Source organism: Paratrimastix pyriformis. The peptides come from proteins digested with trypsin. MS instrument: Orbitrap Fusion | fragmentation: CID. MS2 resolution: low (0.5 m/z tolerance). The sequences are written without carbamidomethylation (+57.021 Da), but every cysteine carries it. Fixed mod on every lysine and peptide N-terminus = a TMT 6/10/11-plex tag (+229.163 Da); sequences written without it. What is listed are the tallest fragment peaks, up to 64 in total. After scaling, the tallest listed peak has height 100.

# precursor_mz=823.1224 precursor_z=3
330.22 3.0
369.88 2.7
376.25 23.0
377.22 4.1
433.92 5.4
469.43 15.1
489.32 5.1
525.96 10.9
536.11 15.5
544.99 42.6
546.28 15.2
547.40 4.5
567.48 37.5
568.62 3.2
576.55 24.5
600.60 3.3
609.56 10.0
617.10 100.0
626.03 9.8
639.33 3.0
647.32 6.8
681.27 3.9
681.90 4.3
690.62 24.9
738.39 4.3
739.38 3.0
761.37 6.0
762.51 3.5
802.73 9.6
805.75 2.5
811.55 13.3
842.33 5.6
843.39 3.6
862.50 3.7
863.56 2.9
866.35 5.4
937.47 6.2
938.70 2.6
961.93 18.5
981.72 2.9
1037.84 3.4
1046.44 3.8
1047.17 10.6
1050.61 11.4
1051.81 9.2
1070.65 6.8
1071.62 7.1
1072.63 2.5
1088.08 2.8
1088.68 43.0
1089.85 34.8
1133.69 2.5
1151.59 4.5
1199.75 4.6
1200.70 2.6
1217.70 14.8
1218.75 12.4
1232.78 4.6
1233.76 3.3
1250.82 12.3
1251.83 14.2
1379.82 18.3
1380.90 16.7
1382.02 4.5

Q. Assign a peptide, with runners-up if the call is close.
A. DFFVQALTVEPETNTGIK [0.99]

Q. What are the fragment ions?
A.
- y1+ +K, 376.25
- y2+ +I, 489.32
- y3+ +G, 546.28
- y5+ +NT, 761.37
- y6+ +T, 862.50
- y8+ +PE, 1088.68
- y8++, 544.99
- y9+ +E, 1217.70
- y9++, 609.56
- b3+ +DFF, 639.33
- b4+ +V, 738.39
- b5+ +Q, 866.35
- b6+ +A, 937.47
- b6++, 469.43
- b7+ +L, 1050.61
- b7++, 525.96
- b8+ +T, 1151.59
- b8++, 576.55
- b9+ +V, 1250.82
- b9++, 626.03
- b10+ +E, 1379.82
- b10++, 690.62
- b15++, 961.93
- y8-H2O+, 1070.65
- y8-NH3+, 1071.62
- b8-H2O+, 1133.69
- b9-H2O+, 1232.78
- b9-H2O++, 617.10
- y1+ isotope, 377.22
- y3+ isotope, 547.40
- y5+ isotope, 762.51
- y8-NH3+ isotope, 1072.63
- y8+ isotope, 1089.85
- y9+ isotope, 1218.75
- b10+ isotope, 1380.90